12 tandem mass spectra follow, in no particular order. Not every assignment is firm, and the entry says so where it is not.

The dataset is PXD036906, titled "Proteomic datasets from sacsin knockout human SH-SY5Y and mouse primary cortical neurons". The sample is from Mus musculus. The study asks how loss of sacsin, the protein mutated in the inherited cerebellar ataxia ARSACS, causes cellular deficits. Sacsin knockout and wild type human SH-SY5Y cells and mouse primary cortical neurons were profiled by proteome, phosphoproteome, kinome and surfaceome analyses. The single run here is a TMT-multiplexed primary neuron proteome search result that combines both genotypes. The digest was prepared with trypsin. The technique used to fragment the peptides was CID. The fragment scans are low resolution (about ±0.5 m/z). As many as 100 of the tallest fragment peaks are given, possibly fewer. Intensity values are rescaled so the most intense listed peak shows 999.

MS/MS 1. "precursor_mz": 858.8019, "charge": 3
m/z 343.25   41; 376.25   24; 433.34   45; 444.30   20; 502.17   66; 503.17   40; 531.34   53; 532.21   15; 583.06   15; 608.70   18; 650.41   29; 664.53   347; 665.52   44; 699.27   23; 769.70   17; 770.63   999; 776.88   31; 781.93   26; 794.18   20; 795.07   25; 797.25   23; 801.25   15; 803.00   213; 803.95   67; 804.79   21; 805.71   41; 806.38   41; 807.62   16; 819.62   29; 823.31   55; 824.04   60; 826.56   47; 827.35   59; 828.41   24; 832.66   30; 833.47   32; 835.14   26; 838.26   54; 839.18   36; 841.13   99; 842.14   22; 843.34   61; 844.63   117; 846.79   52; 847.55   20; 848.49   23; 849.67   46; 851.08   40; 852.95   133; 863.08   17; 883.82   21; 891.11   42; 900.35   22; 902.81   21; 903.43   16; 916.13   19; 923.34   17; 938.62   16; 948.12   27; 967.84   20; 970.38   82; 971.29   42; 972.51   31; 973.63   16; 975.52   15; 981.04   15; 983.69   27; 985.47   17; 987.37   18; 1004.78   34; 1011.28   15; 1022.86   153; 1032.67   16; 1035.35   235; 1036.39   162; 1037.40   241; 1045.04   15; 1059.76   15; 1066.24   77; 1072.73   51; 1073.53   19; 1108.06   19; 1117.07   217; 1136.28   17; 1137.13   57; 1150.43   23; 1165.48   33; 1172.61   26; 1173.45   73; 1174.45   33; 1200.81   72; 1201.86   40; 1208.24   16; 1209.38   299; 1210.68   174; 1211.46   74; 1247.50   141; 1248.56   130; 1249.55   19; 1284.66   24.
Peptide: no confident match

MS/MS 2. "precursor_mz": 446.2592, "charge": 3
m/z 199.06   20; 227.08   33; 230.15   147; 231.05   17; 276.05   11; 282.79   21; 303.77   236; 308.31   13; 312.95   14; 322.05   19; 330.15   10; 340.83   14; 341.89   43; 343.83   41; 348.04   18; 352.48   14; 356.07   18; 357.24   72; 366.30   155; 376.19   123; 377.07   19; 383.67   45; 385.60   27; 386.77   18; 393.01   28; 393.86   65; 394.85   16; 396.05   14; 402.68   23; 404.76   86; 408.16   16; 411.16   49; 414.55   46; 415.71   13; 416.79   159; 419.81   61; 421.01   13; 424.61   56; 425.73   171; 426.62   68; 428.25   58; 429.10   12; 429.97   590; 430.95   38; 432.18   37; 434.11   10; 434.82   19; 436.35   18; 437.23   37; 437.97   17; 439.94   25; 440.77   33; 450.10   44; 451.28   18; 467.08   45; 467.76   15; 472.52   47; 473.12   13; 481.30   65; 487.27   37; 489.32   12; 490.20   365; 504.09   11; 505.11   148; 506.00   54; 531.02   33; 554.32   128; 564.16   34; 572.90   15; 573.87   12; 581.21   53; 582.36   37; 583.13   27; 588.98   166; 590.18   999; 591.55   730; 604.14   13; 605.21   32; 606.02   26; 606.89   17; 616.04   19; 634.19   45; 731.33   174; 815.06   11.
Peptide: (+229.16)-YGRPEEK(+229.16) (confidence 0.80)
Assigned peaks:
376.19 → y1 +K(+229.16)
505.11 → y2 +E
634.19 → y3 +E
731.33 → y4 +P
366.30 → y4++
450.10 → b2 +(+229.16)-YG
303.77 → b3++ +R
416.79 → b5++ +PE
481.30 → b6++ +E
487.27 → y2-H2O
377.07 → y1 iso1
451.28 → b2 iso1
506.00 → y2 iso1

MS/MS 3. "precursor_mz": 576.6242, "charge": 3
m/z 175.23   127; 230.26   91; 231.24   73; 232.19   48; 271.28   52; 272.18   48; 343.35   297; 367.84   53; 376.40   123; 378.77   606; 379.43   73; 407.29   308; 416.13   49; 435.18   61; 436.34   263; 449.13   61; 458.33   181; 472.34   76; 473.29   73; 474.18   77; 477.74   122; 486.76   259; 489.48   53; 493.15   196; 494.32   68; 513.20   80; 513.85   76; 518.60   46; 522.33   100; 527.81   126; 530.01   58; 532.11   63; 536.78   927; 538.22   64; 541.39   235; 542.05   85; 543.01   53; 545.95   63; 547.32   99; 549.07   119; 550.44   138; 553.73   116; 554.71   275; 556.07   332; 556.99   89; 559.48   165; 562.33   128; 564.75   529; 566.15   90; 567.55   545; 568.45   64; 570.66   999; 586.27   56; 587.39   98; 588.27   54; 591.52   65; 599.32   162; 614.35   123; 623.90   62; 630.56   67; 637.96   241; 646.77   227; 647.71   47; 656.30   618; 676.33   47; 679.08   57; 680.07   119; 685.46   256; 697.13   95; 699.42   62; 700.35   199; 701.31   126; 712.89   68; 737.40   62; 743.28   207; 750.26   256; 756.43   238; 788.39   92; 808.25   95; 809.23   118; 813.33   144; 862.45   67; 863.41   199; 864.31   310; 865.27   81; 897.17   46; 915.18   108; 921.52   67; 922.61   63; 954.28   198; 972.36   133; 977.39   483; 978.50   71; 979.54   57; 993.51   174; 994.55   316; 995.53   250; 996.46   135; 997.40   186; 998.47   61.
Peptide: unassigned

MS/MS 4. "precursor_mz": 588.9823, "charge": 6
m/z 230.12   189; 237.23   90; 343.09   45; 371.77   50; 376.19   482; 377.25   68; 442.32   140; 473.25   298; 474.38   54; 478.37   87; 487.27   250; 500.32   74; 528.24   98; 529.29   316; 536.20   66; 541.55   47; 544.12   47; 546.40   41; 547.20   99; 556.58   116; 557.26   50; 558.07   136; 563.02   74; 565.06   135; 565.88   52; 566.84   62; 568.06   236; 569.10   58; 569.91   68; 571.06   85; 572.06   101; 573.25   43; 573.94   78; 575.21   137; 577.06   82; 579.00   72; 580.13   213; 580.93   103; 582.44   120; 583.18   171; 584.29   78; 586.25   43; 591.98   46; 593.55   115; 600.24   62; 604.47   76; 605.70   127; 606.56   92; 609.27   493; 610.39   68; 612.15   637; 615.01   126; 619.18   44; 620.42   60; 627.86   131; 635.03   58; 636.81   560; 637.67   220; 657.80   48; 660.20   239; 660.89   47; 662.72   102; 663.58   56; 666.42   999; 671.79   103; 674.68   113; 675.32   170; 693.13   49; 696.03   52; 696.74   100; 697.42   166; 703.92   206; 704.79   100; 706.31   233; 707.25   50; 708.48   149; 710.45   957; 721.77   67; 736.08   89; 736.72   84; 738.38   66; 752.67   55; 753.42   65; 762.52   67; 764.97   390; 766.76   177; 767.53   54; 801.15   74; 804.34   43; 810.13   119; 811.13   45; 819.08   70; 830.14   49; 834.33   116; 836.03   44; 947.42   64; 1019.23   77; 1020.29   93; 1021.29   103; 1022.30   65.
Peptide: unidentified

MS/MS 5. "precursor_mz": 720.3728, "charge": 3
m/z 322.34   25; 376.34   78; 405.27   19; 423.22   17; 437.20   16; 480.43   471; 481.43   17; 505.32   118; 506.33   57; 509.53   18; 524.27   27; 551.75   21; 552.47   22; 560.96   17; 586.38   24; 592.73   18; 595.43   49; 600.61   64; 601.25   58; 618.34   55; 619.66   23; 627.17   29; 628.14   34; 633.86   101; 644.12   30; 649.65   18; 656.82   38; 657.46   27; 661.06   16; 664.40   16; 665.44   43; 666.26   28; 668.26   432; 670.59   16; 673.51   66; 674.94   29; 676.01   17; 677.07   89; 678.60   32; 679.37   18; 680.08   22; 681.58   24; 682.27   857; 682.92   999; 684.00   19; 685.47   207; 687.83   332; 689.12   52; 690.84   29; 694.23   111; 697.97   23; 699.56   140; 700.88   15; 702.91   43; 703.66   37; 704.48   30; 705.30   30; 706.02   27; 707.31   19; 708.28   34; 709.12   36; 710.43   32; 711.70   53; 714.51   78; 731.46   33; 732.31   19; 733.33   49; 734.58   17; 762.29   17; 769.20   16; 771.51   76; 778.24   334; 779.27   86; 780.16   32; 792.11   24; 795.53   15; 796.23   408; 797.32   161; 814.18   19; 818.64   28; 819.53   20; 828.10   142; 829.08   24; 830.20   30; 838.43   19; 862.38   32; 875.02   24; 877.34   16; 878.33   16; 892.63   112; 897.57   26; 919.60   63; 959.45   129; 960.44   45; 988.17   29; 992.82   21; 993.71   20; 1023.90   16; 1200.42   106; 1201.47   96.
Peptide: (+229.16)-SQS(+79.97)PSPPPLPEDLEK(+229.16) (confidence 0.80); alternatively (+229.16)-S(+79.97)QSPSPPPLPEDLEK(+229.16) (confidence 0.10); alternatively (+229.16)-SQSPS(+79.97)PPPLPEDLEK(+229.16) (confidence 0.05)
Protein's organism: Mus musculus
Assigned peaks (first sequence):
376.34 → y1 +K(+229.16)
505.32 → y2 +E
618.34 → y3 +L
733.33 → y4 +D
862.38 → y5 +E
959.45 → y6 +P
480.43 → y6++
633.86 → y9++ +PPL
682.27 → y10++ +P
709.12 → b4
796.23 → b5 +S
1200.42 → b9
828.10 → b13++
892.63 → b14++ +E
778.24 → b5-H2O
551.75 → b9-H3PO4++
687.83 → parent-H3PO4+++
779.27 → b5-H2O iso1
797.32 → b5 iso1
960.44 → y6 iso1
1201.47 → b9 iso1

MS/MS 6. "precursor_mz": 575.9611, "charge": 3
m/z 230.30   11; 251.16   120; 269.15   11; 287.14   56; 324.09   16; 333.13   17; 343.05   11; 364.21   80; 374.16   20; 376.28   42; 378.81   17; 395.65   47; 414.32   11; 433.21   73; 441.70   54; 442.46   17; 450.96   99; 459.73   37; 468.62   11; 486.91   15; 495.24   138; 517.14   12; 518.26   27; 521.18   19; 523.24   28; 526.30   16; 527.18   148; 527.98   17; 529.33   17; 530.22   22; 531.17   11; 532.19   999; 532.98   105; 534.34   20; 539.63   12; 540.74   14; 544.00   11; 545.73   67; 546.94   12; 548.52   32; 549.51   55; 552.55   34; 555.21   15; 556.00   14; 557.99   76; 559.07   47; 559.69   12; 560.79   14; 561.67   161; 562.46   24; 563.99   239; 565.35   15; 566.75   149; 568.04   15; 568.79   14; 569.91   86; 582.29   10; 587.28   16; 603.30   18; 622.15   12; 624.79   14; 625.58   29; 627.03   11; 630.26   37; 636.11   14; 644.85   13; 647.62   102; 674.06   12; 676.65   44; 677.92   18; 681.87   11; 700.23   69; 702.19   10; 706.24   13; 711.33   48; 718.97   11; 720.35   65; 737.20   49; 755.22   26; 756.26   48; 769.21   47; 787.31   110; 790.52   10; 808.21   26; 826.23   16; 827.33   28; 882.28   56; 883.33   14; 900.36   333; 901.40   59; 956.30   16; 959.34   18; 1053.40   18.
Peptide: no reliable match

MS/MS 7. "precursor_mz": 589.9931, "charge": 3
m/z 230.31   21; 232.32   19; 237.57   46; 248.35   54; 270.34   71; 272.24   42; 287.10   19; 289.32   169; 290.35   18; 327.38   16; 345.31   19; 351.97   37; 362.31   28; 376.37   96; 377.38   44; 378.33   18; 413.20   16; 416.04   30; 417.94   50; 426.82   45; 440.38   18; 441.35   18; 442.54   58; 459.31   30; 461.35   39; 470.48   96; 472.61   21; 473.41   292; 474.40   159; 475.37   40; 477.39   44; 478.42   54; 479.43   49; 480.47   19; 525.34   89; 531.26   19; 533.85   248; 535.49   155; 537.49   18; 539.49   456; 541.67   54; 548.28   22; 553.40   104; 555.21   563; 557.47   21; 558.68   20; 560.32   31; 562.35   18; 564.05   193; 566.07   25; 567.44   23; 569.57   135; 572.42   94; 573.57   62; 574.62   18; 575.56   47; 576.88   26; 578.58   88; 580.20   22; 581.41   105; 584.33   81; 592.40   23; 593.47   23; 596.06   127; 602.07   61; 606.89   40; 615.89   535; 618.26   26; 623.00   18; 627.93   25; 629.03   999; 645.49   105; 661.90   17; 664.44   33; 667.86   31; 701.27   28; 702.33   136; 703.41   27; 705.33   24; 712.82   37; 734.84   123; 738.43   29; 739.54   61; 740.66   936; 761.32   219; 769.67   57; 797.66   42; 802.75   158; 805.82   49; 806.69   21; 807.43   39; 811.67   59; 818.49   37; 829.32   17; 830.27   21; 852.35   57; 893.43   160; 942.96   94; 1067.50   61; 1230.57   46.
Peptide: none found

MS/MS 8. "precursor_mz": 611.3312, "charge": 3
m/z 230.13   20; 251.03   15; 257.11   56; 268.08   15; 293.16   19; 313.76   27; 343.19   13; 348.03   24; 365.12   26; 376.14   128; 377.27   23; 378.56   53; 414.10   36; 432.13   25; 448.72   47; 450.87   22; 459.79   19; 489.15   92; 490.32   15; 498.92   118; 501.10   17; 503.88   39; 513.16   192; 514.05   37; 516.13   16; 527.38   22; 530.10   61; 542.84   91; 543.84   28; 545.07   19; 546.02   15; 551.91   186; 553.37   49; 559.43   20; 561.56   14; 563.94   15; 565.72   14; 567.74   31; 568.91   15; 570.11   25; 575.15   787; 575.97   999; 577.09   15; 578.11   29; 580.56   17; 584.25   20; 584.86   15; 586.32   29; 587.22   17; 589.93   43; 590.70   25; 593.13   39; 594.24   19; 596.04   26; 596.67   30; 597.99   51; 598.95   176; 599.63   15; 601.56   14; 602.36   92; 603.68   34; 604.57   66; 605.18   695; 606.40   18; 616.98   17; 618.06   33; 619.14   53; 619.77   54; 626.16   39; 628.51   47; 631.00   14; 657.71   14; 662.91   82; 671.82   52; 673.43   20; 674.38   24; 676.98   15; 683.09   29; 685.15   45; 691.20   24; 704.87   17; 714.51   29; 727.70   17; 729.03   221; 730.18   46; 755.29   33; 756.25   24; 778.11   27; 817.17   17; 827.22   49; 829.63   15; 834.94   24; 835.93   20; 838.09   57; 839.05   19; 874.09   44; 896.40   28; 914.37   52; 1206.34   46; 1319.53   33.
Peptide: no peptide assigned

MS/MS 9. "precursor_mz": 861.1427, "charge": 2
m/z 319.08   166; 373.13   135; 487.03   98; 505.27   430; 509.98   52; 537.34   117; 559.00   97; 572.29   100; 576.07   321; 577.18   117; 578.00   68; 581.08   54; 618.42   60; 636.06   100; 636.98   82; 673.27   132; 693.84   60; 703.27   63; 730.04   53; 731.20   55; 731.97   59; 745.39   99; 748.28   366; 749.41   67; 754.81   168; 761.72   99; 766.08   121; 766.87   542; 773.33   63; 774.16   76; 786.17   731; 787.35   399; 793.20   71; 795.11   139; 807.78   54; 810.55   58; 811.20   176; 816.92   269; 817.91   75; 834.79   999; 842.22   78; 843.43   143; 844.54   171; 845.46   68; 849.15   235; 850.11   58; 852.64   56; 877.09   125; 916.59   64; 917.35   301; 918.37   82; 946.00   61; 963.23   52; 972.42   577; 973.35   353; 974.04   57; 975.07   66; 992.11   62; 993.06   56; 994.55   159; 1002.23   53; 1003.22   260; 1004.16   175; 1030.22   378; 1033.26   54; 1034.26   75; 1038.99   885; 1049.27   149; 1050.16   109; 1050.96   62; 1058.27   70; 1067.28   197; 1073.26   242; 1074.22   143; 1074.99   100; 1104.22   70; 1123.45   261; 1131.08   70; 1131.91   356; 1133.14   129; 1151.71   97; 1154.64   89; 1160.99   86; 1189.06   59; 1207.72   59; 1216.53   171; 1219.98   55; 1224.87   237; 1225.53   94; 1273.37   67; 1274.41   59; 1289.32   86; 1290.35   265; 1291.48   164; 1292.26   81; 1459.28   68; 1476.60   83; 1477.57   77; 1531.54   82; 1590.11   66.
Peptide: no reliable match

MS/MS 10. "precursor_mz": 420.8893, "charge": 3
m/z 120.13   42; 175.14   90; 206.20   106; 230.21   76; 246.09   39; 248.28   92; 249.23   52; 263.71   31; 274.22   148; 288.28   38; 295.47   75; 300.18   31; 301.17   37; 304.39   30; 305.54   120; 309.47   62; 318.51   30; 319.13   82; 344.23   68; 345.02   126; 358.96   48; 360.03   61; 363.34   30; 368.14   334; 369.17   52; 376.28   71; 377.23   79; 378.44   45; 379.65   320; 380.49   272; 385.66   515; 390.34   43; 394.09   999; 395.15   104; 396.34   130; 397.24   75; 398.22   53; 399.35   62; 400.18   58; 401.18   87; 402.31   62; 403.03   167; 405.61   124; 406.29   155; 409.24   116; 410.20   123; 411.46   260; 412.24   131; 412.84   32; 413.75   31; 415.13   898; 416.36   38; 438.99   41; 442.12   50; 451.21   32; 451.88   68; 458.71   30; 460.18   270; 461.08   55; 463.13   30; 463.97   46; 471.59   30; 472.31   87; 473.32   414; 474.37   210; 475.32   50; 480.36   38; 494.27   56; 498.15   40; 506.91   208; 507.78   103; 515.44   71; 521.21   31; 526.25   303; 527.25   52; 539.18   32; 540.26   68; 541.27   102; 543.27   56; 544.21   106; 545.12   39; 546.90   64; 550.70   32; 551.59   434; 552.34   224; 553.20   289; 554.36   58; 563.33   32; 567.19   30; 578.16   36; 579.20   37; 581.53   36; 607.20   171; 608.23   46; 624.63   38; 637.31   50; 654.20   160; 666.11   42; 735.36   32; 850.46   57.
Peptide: (+229.16)-ETFQDHVR (confidence 0.90)
Intensity explained: 26%
Protein's organism: Mus musculus
Assigned peaks:
175.14 → y1 +R
274.22 → y2 +V
206.20 → y3++ +H
526.25 → y4 +D
654.20 → y5 +Q
401.18 → y6++ +F
460.18 → b2 +(+229.16)-ET
607.20 → b3 +F
735.36 → b4 +Q
368.14 → b4++
850.46 → b5 +D
544.21 → b7++ +HV
415.13 → parent-H2O+++
120.13 → F immonium
461.08 → b2 iso1
527.25 → y4 iso1
608.23 → b3 iso1

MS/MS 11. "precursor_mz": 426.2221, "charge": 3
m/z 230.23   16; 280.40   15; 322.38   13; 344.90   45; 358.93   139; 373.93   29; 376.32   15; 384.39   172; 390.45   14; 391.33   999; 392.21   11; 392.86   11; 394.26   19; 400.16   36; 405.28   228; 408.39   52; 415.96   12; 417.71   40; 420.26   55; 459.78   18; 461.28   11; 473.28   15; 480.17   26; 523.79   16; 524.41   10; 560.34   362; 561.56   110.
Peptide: unidentified

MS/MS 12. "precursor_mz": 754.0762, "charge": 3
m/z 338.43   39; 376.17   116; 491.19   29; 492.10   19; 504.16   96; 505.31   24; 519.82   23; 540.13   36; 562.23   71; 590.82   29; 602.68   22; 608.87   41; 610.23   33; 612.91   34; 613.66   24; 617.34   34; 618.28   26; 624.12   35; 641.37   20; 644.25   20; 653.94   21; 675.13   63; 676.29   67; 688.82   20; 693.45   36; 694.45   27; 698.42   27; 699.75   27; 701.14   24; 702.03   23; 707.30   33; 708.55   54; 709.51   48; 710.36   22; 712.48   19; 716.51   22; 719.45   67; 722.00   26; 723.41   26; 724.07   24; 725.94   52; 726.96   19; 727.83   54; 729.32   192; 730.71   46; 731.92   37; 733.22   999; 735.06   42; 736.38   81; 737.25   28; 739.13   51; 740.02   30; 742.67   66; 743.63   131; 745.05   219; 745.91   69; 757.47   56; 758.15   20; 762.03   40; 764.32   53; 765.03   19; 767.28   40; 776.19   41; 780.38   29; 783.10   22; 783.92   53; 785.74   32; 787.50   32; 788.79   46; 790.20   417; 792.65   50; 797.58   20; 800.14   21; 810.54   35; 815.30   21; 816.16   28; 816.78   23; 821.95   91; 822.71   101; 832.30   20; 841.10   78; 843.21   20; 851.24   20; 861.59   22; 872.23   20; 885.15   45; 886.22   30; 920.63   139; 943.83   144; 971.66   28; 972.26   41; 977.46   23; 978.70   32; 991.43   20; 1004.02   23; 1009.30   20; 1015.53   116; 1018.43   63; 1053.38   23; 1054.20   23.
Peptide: unidentified